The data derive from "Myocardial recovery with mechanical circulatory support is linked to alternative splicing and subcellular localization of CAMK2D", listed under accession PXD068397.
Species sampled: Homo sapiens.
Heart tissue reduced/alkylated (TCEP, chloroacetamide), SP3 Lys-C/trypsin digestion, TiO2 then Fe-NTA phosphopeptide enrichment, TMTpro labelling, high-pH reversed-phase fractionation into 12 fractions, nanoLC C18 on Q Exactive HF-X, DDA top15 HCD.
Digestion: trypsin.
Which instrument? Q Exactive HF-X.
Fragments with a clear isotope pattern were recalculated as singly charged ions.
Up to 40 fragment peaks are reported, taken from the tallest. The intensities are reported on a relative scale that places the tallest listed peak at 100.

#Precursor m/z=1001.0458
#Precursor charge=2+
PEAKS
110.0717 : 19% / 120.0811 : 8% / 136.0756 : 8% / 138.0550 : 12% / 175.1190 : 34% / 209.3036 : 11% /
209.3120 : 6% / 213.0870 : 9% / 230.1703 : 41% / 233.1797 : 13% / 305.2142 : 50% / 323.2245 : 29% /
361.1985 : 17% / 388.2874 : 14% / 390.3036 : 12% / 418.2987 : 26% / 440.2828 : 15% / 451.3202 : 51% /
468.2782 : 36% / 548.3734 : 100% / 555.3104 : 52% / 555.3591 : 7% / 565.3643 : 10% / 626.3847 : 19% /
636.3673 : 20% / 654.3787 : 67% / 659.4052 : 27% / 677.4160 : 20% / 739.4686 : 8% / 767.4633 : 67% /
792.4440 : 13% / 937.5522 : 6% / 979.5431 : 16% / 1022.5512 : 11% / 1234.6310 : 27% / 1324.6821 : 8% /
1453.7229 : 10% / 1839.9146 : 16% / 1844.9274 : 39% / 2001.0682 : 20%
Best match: [+304.2071]-YSVLPDMVDEPK[+304.2071] - confident
Modifications: a TMTpro tag on the N-terminus and a TMTpro tag on K12; Intensity explained: 65%; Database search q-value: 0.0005; Residues the ladder does not order: P5-D6, M7-V8
Peaks accounted for:
136.0756  immonium Y
213.0870  internal-PD
305.2142  tag ion
440.2828  a1+
451.3202  y1+
468.2782  b1+
548.3734  y2+
555.3104  b2+
626.3847  a3+
636.3673  b3-H2O+
654.3787  b3+
659.4052  y3-H2O+
677.4160  y3+
739.4686  a4+
767.4633  b4+
792.4440  y4+
979.5431  b6+
1022.5512  y6+
1234.6310  y8+
1324.6821  b9+
1453.7229  b10+